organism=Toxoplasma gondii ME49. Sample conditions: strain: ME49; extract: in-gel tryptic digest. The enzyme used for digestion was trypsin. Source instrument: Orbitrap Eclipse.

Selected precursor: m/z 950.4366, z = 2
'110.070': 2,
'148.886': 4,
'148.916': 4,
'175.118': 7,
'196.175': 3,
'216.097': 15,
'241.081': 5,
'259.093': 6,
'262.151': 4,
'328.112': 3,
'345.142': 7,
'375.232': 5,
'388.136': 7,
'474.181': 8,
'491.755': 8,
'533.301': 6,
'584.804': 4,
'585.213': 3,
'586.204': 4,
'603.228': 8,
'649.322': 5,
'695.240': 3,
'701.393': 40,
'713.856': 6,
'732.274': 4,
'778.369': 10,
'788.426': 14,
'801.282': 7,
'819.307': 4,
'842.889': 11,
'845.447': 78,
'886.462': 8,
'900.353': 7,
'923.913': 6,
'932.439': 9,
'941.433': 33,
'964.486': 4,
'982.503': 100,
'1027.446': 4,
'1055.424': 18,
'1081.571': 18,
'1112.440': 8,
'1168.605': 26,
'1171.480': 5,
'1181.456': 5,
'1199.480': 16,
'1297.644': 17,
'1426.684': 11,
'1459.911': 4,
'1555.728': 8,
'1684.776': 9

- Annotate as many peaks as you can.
  m/z 175.118: y1 +R
m/z 262.151: y2 +S
m/z 375.232: y3 +L
m/z 533.301: y5 +GT
m/z 701.393: y7 +PA
m/z 788.426: y8 +S
m/z 845.447: y9 +G
m/z 982.503: y10 +H
m/z 491.755: y10^2+
m/z 1081.571: y11 +V
m/z 1168.605: y12 +S
m/z 584.804: y12^2+
m/z 1297.644: y13 +E
m/z 649.322: y13^2+
m/z 1426.684: y14 +E
m/z 713.856: y14^2+
m/z 1555.728: y15 +E
m/z 778.369: y15^2+
m/z 1684.776: y16 +E
m/z 842.889: y16^2+
m/z 216.097: b2 +SQ
m/z 345.142: b3 +E
m/z 474.181: b4 +E
m/z 603.228: b5 +E
m/z 732.274: b6 +E
m/z 819.307: b7 +S
m/z 1055.424: b9 +VH
m/z 1112.440: b10 +G
m/z 1199.480: b11 +S
m/z 964.486: y10-18
m/z 328.112: b3-17
m/z 585.213: b5-18
m/z 586.204: b5-17
m/z 801.282: b7-18
m/z 900.353: b8-18
m/z 1181.456: b11-18
m/z 1171.480: a11
m/z 941.433: parent-18^2+
m/z 241.081: internal-EE-18
m/z 259.093: internal-EE
m/z 388.136: internal-EEE
m/z 110.070: immonium H

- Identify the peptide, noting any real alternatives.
  SQEEEESVHGSPAGTLSR
Posterior probability: 0.99